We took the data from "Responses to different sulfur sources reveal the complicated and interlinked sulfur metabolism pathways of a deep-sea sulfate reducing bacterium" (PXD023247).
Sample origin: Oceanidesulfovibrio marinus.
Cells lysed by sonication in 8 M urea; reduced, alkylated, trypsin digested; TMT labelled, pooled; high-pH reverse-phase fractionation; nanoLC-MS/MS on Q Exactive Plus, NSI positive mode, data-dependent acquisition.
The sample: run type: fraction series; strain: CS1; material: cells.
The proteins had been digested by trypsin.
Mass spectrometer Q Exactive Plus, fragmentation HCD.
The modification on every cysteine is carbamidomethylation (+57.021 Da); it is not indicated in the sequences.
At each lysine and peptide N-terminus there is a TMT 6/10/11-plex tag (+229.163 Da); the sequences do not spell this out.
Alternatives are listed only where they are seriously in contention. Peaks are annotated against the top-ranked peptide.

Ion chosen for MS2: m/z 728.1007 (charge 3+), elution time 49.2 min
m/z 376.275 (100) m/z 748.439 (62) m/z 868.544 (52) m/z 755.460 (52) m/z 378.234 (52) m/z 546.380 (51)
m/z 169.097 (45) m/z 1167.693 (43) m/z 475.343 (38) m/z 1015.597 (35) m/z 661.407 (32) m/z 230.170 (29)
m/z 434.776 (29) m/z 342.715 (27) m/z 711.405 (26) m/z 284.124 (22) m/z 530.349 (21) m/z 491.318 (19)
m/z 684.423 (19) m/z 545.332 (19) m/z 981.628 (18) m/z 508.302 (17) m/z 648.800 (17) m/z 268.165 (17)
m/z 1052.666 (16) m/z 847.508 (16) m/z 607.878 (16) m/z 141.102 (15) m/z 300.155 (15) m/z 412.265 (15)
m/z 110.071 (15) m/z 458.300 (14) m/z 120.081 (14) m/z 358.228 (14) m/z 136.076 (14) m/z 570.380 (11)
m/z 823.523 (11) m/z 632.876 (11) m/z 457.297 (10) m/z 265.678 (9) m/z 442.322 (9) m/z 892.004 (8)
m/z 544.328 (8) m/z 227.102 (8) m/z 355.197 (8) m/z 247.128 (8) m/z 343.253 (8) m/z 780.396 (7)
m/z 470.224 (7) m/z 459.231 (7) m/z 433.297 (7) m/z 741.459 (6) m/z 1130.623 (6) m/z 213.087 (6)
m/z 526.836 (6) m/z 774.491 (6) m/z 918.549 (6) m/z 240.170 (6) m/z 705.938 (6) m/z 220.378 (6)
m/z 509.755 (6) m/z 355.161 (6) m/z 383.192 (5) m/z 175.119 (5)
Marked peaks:
y1	376.275
y2	475.343
y3	546.380
y4	661.407
y5	748.439
y6	847.508
y7	918.549
y8	1015.597
y8++	508.302
y9	1130.623
b1	343.253
b2	442.322
b3	570.380
b4	684.423
b5	755.460
b6	868.544
b7	981.628
b8	1052.666
b9	1167.693
int(PA-CO)	141.102
int(PA)	169.097
int(DP)	213.087
int(PAV)	268.165
int(ADP)	284.124
int(LAD)	300.155
int(ADPA)	355.161
int(PAVS)	355.197
int(DPAV)	383.192
int(PAVSD)	470.224
intact tag	230.170
Peptide call: LVQNALLADPAVSDAVK
Estimated probability: 99%
Mods: only the fixed ones; Molecular formula: C92[13C]8H170N22[15N]2O29; Mass error: +1.3 ppm; Cleavages seen: 16 of 16; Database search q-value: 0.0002; Residues the ladder does not order: none